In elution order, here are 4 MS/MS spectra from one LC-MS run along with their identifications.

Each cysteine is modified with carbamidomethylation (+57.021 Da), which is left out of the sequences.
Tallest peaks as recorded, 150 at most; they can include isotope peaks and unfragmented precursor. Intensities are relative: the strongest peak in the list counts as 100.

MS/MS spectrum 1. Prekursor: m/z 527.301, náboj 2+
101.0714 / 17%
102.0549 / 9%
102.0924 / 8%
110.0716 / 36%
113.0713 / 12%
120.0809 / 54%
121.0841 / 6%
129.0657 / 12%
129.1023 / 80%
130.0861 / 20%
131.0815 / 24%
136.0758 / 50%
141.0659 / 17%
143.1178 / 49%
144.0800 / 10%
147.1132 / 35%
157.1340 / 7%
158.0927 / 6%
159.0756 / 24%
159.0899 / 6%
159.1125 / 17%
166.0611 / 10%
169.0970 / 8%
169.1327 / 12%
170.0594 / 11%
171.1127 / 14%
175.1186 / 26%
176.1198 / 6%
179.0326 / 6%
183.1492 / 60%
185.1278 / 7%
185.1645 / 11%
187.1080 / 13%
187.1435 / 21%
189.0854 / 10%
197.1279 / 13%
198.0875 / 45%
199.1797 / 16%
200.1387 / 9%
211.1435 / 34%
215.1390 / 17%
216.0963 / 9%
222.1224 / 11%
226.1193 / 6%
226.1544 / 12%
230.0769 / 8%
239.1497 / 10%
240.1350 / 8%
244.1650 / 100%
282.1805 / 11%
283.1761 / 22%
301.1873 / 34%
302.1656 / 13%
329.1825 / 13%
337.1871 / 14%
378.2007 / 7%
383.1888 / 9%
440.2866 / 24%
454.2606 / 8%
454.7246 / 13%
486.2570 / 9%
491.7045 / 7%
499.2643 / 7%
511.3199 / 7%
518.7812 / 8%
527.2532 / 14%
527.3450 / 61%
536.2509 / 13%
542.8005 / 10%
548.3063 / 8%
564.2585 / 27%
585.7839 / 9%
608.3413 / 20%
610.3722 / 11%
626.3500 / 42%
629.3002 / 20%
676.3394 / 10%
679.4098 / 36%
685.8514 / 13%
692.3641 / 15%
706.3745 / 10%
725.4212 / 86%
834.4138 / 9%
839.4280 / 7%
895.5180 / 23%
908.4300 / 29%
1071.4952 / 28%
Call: GTGIVS(fo)APVPK, fairly high
Order not shown by the fragments: G1-T2, P8-V9
What each peak is: y2 at 244.1650; y7 at 725.4212; y1-H2O at 129.1023; b3-H2O at 198.0875; y6 at 626.3500; y1 at 147.1132; a4 at 301.1873; y4 at 440.2866; b2 at 159.0756; a2 at 131.0815; y9 at 895.5180; y1-NH3 at 130.0861; y6-H2O at 608.3413; b2-H2O at 141.0659; b4 at 329.1825; y2-H2O at 226.1544; internal VS(fo)AP at 383.1888; b3 at 216.0963; parent-NH3²⁺ at 518.7812; y5 at 511.3199

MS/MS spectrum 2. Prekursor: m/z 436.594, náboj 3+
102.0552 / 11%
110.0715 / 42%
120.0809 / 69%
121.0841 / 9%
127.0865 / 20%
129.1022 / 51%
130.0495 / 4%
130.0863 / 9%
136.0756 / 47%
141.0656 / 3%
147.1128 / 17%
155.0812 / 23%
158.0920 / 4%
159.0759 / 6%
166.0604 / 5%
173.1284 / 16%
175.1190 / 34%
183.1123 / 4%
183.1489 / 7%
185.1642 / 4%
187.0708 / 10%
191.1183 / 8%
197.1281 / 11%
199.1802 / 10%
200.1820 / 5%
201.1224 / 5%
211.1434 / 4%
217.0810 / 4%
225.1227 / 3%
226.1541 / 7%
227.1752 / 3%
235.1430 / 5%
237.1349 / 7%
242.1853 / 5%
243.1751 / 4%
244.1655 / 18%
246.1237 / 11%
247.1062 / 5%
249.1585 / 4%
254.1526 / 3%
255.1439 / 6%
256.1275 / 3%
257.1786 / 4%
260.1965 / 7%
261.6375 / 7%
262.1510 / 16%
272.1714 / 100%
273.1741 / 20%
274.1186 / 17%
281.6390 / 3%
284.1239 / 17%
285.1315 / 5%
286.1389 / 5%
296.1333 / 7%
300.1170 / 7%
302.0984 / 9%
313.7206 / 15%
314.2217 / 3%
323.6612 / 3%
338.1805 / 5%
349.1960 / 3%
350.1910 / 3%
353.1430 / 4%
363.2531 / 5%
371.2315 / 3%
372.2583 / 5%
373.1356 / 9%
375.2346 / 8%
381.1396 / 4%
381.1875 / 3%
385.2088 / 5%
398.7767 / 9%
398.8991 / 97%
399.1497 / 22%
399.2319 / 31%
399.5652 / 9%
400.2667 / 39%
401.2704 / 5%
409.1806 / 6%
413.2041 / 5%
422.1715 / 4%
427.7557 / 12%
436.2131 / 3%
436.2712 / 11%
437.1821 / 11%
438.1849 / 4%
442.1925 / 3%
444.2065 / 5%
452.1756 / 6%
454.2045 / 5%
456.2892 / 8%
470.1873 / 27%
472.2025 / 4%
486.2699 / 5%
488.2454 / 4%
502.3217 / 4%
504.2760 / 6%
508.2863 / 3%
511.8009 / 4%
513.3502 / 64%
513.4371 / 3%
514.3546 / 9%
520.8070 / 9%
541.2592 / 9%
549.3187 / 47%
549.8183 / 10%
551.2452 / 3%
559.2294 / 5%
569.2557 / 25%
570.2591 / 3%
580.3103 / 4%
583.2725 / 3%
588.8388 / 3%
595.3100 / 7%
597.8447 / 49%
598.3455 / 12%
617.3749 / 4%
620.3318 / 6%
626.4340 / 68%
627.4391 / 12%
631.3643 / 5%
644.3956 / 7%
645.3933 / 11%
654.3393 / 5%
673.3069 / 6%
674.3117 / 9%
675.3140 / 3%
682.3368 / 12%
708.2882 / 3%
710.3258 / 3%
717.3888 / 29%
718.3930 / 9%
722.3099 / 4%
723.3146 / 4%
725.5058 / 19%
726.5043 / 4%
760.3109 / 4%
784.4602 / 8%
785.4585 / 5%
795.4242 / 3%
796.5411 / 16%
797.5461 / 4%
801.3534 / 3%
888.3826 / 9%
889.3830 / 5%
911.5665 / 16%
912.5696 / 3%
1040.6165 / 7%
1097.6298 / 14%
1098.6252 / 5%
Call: IPGEDAVLLKPR, high
Order not shown by the fragments: none
What each peak is: y2 at 272.1714; y11³⁺ at 398.8991; y5 at 626.4340; y4 at 513.3502; y11²⁺ at 597.8447; y10²⁺ at 549.3187; y3 at 400.2667; y1 at 175.1190; y11³⁺ isotope at 399.2319; internal PGEDA at 470.1873; internal PGEDAV at 569.2557; internal PGED at 399.1497; y2 isotope at 273.1741; y6 at 725.5058; internal PGE at 284.1239; y7 at 796.5411; y8 at 911.5665; y5²⁺ at 313.7206; y10 at 1097.6298; y5 isotope at 627.4391; y11²⁺ isotope at 598.3455; b7 at 682.3368; immonium E at 102.0552; y10²⁺ isotope at 549.8183; y4 isotope at 514.3546; y11³⁺ 2nd isotope at 399.5652; y9²⁺ at 520.8070; internal GEDA at 373.1356; internal GED at 302.0984; y7²⁺ at 398.7767; y8²⁺ at 456.2892; a2 at 183.1489; y9 at 1040.6165; y2-NH3 at 255.1439; y10 isotope at 1098.6252; internal DAV at 286.1389; y6²⁺ at 363.2531; y3 isotope at 401.2704; y1-NH3 at 158.0920; y7 isotope at 797.5461; y9-H2O²⁺ at 511.8009; y6 isotope at 726.5043; b2 at 211.1434; y4²⁺ at 257.1786; b8 at 795.4242; internal PGEDAV isotope at 570.2591; b6 at 583.2725; y8 isotope at 912.5696; y5²⁺ isotope at 314.2217; y11-H2O²⁺ at 588.8388

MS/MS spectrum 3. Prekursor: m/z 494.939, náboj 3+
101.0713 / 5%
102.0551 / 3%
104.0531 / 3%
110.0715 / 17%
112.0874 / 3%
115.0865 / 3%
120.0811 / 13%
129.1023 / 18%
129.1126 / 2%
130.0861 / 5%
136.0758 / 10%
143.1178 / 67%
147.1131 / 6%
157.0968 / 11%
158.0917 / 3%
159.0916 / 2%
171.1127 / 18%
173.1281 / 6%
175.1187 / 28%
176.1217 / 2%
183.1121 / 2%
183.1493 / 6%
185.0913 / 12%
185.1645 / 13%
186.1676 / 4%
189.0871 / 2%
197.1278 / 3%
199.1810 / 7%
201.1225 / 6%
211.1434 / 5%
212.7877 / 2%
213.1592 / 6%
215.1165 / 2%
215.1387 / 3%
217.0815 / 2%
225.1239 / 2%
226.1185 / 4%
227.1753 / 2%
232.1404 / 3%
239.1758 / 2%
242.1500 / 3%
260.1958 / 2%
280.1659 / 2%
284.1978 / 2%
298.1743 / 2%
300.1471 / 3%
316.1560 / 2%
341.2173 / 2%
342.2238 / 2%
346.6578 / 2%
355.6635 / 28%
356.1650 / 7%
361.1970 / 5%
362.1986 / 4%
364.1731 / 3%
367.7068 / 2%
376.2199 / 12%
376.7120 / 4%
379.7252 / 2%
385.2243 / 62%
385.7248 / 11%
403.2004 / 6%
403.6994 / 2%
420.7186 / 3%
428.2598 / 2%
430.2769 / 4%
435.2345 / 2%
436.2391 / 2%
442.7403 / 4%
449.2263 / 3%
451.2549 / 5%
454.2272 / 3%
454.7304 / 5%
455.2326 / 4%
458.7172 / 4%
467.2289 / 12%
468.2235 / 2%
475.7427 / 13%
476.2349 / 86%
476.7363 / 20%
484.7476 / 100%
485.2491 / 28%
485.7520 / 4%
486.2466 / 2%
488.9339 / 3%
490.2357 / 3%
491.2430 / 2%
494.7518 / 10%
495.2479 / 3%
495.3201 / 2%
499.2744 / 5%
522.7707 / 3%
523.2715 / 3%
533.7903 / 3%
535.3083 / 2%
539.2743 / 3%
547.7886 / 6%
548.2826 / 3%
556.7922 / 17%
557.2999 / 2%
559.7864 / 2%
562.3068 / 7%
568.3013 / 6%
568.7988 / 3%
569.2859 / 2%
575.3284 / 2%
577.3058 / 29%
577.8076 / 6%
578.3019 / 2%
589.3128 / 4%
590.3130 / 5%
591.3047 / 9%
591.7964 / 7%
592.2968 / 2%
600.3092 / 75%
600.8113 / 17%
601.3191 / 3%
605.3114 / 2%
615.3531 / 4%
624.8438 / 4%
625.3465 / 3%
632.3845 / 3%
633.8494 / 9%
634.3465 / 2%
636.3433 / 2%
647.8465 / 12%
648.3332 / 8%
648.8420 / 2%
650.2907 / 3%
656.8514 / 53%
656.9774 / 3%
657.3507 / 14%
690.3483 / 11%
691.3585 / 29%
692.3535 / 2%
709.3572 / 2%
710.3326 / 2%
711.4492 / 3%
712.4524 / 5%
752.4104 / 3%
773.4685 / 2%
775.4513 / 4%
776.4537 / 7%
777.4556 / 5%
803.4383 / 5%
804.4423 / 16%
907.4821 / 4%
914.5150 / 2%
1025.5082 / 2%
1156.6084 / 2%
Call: GLLSS(fo)LDHTSIRR, fairly high
Order not shown by the fragments: G1-L2, T9-R12
What each peak is: y10²⁺ at 600.3092; a2 at 143.1178; y6²⁺ at 385.2243; y11²⁺ at 656.8514; y1 at 175.1187; b2 at 171.1127; y9²⁺ at 556.7922; immonium H at 110.0715; y10²⁺ isotope at 600.8113; y11²⁺ isotope at 657.3507; y11-H2O²⁺ at 647.8465; y6-H2O²⁺ at 376.2199; y6²⁺ isotope at 385.7248; y10-H2O²⁺ at 591.3047; y11-NH3²⁺ at 648.3332; y10-NH3²⁺ at 591.7964; y9-H2O²⁺ at 547.7886; y8²⁺ at 499.2744; y7²⁺ at 442.7403; y6-NH3²⁺ at 376.7120; y5-NH3 at 615.3531; y5 at 632.3845; y1-NH3 at 158.0917; parent-H2O³⁺ at 488.9339; immonium R-NH3 at 112.0874; y9-NH3²⁺ at 548.2826; y6-NH3 at 752.4104; y10-NH3²⁺ isotope at 592.2968; immonium R at 129.1126; b3 at 284.1978; y1 isotope at 176.1217

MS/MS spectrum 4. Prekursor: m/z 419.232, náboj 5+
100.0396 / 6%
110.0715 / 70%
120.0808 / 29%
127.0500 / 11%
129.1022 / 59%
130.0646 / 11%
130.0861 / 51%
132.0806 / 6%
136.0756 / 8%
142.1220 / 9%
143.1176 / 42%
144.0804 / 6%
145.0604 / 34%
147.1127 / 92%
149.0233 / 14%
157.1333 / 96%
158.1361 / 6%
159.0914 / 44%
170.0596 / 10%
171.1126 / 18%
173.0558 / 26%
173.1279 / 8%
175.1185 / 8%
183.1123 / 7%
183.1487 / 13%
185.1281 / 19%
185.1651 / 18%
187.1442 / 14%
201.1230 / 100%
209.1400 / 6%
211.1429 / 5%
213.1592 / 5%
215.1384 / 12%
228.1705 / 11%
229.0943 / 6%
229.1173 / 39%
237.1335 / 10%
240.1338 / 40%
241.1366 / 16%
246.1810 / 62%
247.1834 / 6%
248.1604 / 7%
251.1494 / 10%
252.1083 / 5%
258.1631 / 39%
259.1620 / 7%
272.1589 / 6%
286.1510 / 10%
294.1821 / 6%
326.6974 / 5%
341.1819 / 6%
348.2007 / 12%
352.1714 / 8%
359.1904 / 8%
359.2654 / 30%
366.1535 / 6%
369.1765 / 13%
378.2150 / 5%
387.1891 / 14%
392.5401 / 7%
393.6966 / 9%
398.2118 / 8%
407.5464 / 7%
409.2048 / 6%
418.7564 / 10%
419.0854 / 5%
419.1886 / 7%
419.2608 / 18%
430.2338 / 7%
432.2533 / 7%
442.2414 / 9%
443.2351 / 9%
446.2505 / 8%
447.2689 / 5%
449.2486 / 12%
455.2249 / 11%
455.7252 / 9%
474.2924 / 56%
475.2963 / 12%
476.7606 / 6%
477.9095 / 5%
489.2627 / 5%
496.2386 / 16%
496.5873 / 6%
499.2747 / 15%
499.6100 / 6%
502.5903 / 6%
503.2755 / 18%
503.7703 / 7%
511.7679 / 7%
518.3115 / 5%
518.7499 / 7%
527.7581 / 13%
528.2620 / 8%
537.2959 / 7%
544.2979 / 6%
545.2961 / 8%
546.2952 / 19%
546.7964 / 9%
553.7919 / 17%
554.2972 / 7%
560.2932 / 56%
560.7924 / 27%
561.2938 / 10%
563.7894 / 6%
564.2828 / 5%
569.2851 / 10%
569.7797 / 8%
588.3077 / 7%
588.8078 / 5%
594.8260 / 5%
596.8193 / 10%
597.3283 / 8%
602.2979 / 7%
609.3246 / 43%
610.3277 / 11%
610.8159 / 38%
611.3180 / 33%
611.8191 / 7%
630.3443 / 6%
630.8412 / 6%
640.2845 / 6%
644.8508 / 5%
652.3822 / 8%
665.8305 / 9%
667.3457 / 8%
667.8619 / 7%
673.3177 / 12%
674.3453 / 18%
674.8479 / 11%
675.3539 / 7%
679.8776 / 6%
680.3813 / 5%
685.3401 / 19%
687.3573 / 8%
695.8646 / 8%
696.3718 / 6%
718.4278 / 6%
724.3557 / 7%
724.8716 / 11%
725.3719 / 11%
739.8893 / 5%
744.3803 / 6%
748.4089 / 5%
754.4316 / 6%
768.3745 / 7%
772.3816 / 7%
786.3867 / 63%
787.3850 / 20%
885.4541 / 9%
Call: N(deam)GLTPLHVAVHHNNLDIVK, high
Order not shown by the fragments: N1-G2, L3-T4, P5-L6, H12-N14
What each peak is: y1 at 147.1127; immonium H at 110.0715; y2 at 246.1810; y1-H2O at 129.1022; y4 at 474.2924; y1-NH3 at 130.0861; a2 at 145.0604; y3 at 359.2654; b2 at 173.0558; y13³⁺ at 499.2747; b4 at 387.1891; b4-H2O at 369.1765; internal PLH at 348.2007; internal TPLH at 449.2486; y4 isotope at 475.2963; y2-H2O at 228.1705; b6 at 597.3283; b13-H2O²⁺ at 687.3573; y9²⁺ at 545.2961; a4 at 359.1904; y11²⁺ isotope at 630.8412; y2 isotope at 247.1834; y8²⁺ at 476.7606; y12²⁺ at 679.8776; internal HNN at 366.1535; y13³⁺ isotope at 499.6100; b14³⁺ at 502.5903; y11²⁺ at 630.3443; internal GLT at 272.1589; b14-H2O²⁺ at 744.3803; y13²⁺ at 748.4089; y12²⁺ isotope at 680.3813; internal PLHV at 447.2689; y10²⁺ at 594.8260; internal PLHVA at 518.3115; y13-NH3²⁺ at 739.8893

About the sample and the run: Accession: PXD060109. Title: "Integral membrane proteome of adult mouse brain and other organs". Sample origin: Mus musculus. Recorded for this sample: genotype: wild type; material: spleen; extract: integral membrane fraction (carbonate-extracted); time: adult. Proteolysis: trypsin.